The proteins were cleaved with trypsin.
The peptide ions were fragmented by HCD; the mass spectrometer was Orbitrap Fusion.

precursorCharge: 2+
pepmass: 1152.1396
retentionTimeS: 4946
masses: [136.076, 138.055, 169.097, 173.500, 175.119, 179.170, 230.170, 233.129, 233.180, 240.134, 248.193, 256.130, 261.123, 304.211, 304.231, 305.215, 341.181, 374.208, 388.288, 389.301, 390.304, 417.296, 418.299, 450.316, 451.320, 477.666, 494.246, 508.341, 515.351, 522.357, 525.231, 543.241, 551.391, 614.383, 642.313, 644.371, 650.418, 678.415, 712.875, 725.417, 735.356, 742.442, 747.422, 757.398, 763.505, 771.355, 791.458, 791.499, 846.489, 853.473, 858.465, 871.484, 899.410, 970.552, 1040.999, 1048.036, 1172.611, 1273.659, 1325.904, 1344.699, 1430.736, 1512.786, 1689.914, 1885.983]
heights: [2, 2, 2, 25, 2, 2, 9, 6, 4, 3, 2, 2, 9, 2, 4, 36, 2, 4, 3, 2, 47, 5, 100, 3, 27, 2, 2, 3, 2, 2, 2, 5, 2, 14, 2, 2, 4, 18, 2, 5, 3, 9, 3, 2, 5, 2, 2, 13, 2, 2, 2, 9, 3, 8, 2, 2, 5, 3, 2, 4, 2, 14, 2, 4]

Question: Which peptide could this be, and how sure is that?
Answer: [TMTpro]-IPYLPAATSDVEQYK[TMTpro] (0.99)

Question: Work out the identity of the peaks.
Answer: 451.320 [y1+ +K[TMTpro]], 614.383 [y2+ +Y], 742.442 [y3+ +Q], 871.484 [y4+ +E], 970.552 [y5+ +V], 1172.611 [y7+ +SD], 1273.659 [y8+ +T], 1344.699 [y9+ +A], 1512.786 [y11+ +PA], 1885.983 [y14+ +PYL], 418.299 [b1+ +[TMTpro]-I], 515.351 [b2+ +P], 678.415 [b3+ +Y], 791.499 [b4+ +L], 1689.914 [b13+], 725.417 [y3-NH3+], 853.473 [y4-H2O+], 390.304 [a1+], 650.418 [a3+], 763.505 [a4+], 169.097 [int PA], 233.129 [int PY-CO], 240.134 [int PAA], 261.123 [int PY], 341.181 [int PAAT], 374.208 [int PYL], 543.241 [int PAATSD], 136.076 [imm(Y)], 305.215 [whole tag]

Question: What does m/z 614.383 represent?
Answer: Identity of m/z 614.383: y2+ - the last 2 residues (YK), charge 1+.